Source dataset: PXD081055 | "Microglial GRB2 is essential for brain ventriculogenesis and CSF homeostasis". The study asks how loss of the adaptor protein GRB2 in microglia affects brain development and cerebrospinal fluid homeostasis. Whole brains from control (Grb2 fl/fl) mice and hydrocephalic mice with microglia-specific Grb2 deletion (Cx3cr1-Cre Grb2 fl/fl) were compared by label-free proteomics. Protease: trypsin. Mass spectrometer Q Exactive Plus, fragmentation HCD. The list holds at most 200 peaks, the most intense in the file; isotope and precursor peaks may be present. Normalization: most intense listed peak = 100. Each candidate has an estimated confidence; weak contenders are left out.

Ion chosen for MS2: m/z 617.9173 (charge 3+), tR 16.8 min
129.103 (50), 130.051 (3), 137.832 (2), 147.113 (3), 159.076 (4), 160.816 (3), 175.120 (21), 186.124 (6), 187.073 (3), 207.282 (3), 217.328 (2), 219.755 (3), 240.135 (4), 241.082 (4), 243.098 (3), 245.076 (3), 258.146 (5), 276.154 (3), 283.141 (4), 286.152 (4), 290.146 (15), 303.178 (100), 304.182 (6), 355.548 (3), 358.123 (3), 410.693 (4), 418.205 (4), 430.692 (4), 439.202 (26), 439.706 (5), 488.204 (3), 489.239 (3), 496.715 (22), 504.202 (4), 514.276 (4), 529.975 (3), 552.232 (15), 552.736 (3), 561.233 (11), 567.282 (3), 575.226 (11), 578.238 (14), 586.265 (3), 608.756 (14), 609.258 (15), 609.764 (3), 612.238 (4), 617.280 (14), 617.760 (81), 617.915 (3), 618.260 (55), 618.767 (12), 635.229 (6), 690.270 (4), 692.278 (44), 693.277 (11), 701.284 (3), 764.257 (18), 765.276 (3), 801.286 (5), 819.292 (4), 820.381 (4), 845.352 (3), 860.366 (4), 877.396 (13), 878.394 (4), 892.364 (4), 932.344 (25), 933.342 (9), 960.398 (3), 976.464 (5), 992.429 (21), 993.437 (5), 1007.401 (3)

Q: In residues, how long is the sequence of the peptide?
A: It contains 15 residues.

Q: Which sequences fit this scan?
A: KEEEEAEDKEDDDDR
Match confidence: high
Close rivals: nothing close

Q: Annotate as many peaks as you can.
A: 175.12 is y1+; 240.14 is b2-H2O+; 258.15 is b2+; 290.15 is y2+; 504.20 is y8++; 609.26 is b10++; 609.76 is b10++ iso1; 612.24 is prec-NH3+++; 617.92 is prec+++; 635.23 is y5+; 845.35 is b7+; 892.36 is y7+; 1007.40 is y8+

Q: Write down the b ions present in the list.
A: b2, b7 and b10.

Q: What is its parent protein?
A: Calreticulin (Calr, P14211), residues 377 to 391.